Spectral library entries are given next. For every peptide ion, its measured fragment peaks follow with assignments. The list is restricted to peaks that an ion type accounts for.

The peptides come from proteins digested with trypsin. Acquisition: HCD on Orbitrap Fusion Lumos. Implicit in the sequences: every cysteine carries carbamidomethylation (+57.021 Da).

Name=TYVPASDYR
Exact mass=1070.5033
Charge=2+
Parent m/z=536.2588
No. | mz | Height % | Annotation
1 | 136.08 | 6 | Imm-Y
2 | 141.10 | 3 | PA-CO internal
3 | 169.10 | 3 | PA internal
4 | 169.13 | 1 | VP-CO internal
5 | 175.12 | 4 | y1
6 | 197.13 | 1 | VP internal
7 | 237.12 | 81 | a2
8 | 256.13 | 1 | PAS internal
9 | 265.12 | 55 | b2
10 | 321.16 | 2 | y2-NH3
11 | 338.18 | 35 | y2
12 | 354.67 | 19 | y6²⁺
13 | 364.19 | 3 | b3
14 | 371.16 | 5 | PASD internal
15 | 404.21 | 1 | y7²⁺
16 | 540.24 | 6 | y4
17 | 611.28 | 9 | y5
18 | 690.32 | 2 | y6-H2O
19 | 691.31 | 4 | y6-NH3
20 | 708.33 | 100 | y6
21 | 807.40 | 17 | y7
Estimated confidence: firm

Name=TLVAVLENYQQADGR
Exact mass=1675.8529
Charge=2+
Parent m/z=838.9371
No. | mz | Height % | Annotation
1 | 136.08 | 7 | Imm-Y
2 | 143.12 | 7 | VA-CO internal
3 | 171.11 | 13 | VA internal
4 | 175.12 | 6 | y1
5 | 185.17 | 10 | LV-CO internal
6 | 187.14 | 51 | a2
7 | 197.13 | 3 | b2-H2O
8 | 213.16 | 6 | LV internal
9 | 215.14 | 68 | b2
10 | 232.14 | 38 | y2
11 | 243.13 | 4 | LE internal
12 | 244.09 | 3 | EN internal
13 | 270.18 | 9 | VAV internal
14 | 284.20 | 6 | LVA internal
15 | 296.20 | 6 | b3-H2O
16 | 314.21 | 42 | b3
17 | 347.17 | 9 | y3
18 | 357.25 | 4 | a4
19 | 367.24 | 17 | b4-H2O
20 | 385.25 | 43 | b4
21 | 418.21 | 10 | y4
22 | 456.32 | 6 | a5
23 | 466.30 | 9 | b5-H2O
24 | 484.32 | 12 | b5
25 | 529.24 | 4 | y5-NH3
26 | 546.26 | 13 | y5
27 | 657.29 | 5 | y6-NH3
28 | 674.32 | 18 | y6
29 | 934.41 | 5 | y8-NH3
30 | 951.43 | 45 | y8
31 | 1062.46 | 8 | y9-H2O
32 | 1063.45 | 9 | y9-NH3
33 | 1080.47 | 70 | y9
34 | 1176.54 | 8 | y10-NH3
35 | 1193.56 | 100 | y10
36 | 1275.61 | 4 | y11-NH3
37 | 1292.63 | 42 | y11
38 | 1363.66 | 51 | y12
39 | 1462.74 | 15 | y13
Estimated confidence: firm

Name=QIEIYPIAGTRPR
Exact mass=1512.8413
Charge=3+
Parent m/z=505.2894
No. | mz | Height % | Annotation
1 | 136.08 | 67 | Imm-Y
2 | 175.12 | 32 | y1
3 | 214.16 | 29 | a2
4 | 224.14 | 12 | b2-H2O
5 | 354.17 | 12 | b3-NH3
6 | 434.26 | 100 | y8²⁺
7 | 499.29 | 59 | precursor-H2O³⁺
8 | 515.79 | 83 | y9²⁺
9 | 572.34 | 36 | y10²⁺
10 | 636.86 | 83 | y11²⁺
11 | 640.36 | 16 | y6-NH3
12 | 657.39 | 22 | y6
13 | 867.53 | 13 | y8
Estimated confidence: firm